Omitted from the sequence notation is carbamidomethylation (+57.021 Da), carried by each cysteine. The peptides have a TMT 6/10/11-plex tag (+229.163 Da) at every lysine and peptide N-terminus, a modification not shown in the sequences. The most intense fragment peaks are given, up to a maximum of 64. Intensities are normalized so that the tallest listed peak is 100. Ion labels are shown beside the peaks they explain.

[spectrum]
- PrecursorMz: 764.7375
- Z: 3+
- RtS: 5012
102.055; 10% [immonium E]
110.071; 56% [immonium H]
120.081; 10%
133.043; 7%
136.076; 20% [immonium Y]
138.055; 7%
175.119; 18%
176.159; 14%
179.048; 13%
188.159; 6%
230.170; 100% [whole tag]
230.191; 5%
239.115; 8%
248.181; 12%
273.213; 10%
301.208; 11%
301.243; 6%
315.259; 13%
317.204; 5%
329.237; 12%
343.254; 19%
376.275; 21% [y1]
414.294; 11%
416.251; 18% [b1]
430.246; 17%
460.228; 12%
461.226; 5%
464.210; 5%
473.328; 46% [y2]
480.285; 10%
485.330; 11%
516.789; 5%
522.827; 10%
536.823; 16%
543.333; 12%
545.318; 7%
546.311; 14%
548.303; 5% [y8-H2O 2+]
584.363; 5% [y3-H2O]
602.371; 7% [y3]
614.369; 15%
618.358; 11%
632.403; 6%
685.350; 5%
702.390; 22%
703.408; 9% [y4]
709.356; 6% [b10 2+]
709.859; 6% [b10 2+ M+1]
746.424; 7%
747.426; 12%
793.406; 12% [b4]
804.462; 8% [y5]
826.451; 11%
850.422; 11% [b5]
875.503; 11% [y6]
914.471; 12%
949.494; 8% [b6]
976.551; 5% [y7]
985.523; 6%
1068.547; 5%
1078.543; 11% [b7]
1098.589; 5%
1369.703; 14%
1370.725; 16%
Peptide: WYVDGVETHTATTEPK (firm)
Formula: C98[13C]8H160N22[15N]2O32; Precursor error: +2.9 ppm; Share of listed intensity explained: 45%; Bond coverage: 12 of 15; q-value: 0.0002; Specificity: one end was not made by the enzyme; Residues the ladder does not order: Y2-D4, T8-H9

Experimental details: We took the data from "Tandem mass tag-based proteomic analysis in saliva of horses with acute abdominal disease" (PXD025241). The material is from Equus caballus. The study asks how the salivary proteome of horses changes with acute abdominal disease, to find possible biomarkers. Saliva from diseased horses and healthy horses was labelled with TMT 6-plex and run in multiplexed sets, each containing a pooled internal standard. Recorded for this sample: material: saliva; mixed conditions: acute abdominal disease and healthy horses with pooled internal standard. Digest: trypsin. The experiment used Q Exactive Plus as its mass spectrometer.